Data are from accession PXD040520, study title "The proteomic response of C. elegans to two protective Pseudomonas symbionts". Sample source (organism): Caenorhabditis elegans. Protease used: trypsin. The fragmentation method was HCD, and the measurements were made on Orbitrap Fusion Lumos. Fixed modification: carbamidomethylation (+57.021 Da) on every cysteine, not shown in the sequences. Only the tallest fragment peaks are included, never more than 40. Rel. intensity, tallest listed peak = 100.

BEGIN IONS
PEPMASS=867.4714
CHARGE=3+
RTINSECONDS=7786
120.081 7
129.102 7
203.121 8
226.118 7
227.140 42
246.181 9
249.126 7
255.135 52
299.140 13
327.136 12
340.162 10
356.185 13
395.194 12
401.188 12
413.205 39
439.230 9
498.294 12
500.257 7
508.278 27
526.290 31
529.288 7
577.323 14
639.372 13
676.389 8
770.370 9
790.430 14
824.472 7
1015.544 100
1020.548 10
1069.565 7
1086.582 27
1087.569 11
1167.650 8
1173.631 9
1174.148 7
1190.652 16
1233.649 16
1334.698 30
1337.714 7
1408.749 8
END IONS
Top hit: (+26)-VETGIIKPGM(ox)VVTFAPQNVTTEVK
Match confidence: 50%
Other possibilities: (+26)-VETGIIKP(ox)GMVVTFAPQNVTTEVK [40%]
The fragments leave the site open.
Labelled peaks, assuming the first:
mz,ion
120.081,immonium F
129.102,y1-H2O
226.118,internal-PQ
227.140,a2
246.181,y2
249.126,internal-TF
255.135,b2
340.162,internal-PQN
356.185,b3
395.194,b4-H2O
401.188,internal-PGM(ox)V
413.205,b4
439.230,internal-PQNV
498.294,a5
500.257,internal-PGM(ox)VV
508.278,y9²⁺
526.290,b5
577.323,y5
639.372,b6
676.389,y6
790.430,y7
1015.544,y9
1069.565,y10-NH3
1086.582,y10
1167.650,b11
1173.631,y22²⁺
1233.649,y11
1334.698,y12